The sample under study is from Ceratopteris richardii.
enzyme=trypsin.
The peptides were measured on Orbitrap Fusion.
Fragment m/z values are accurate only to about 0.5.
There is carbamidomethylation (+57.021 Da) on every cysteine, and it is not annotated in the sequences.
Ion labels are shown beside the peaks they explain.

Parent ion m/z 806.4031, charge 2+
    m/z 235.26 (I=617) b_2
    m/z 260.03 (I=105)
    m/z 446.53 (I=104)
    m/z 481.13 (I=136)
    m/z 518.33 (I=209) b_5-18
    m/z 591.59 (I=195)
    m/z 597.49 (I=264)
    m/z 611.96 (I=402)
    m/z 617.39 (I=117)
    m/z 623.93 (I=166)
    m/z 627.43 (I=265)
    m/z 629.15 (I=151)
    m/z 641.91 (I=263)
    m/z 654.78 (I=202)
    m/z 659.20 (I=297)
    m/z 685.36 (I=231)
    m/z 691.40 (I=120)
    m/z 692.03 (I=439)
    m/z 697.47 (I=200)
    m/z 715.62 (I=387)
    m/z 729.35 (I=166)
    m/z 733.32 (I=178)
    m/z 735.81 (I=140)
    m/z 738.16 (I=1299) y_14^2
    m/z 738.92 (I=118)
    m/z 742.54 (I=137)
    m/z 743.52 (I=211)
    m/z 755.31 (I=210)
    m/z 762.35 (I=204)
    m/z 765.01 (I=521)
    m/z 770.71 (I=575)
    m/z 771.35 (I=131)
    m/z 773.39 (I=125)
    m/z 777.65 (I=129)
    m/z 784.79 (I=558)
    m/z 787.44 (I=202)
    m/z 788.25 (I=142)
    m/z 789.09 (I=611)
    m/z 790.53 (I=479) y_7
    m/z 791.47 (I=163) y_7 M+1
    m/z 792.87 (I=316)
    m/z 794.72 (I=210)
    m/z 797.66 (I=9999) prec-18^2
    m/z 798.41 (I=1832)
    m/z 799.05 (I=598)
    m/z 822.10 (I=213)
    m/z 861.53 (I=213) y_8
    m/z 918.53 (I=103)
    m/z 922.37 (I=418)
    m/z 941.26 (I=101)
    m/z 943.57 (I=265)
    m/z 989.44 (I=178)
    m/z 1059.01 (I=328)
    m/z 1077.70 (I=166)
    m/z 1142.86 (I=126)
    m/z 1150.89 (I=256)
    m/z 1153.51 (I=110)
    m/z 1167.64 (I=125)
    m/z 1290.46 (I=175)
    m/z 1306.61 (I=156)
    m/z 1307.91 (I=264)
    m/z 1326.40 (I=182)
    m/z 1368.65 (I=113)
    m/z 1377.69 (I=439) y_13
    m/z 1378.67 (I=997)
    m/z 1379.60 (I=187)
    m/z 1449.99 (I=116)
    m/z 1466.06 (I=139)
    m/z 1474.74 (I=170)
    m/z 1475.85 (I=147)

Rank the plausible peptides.
HPAETTNATNESVLK (very high, 99%)